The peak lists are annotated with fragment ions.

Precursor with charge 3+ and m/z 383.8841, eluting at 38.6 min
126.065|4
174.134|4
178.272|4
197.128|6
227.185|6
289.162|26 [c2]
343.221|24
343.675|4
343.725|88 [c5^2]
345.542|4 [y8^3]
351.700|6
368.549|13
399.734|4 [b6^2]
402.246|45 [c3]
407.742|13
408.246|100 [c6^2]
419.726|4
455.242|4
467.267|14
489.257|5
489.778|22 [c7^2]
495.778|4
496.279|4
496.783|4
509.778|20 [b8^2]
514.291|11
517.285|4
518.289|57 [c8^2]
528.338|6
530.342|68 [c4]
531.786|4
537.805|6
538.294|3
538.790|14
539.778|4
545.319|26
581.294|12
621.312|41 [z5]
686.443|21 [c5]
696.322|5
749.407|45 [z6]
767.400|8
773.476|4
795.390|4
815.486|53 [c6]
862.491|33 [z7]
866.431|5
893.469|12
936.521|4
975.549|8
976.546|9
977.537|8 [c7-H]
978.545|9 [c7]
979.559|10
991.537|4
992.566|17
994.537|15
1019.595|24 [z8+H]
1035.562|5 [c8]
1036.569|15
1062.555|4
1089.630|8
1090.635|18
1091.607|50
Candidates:
  DRIKREYGL [0.99]
PTMs: none
Monoisotopic mass: 1148.6302 Da
Intensity explained: 62%
Backbone bonds with an ion: 8 of 8
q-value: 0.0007
Protein: Ribosome-releasing factor 2, mitochondrial (GFM2, Q969S9)
Location: 545-553
Order not fixed by the main ion series: none

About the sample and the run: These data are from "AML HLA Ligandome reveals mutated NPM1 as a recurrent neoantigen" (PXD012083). This sample is of Homo sapiens origin. Conditions of this sample: clinical group: acute myeloid leukemia; extract: HLA-bound peptides (immunoprecipitation). Enzyme: none (no digestion step). Fragmentation mode: EThcD.